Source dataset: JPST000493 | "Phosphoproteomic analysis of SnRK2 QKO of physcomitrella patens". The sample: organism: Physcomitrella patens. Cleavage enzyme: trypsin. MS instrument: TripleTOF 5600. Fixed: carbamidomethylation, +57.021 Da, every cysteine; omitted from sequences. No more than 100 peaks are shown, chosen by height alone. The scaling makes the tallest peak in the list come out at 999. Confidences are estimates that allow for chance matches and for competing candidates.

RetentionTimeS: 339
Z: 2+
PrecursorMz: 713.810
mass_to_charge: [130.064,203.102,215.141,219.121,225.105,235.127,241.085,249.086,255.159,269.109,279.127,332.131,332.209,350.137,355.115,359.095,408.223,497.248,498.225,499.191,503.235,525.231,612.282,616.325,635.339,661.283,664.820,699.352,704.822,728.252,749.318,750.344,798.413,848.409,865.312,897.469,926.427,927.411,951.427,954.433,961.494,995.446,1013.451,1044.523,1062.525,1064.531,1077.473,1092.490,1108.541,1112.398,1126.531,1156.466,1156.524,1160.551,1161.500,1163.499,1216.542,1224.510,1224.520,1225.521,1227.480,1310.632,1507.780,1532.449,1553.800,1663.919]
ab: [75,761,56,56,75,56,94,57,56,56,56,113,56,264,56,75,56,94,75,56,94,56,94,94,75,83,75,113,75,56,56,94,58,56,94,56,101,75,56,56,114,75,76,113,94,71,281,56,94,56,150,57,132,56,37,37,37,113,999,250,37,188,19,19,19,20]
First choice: unassigned
Neutral mass: 1425.605 Da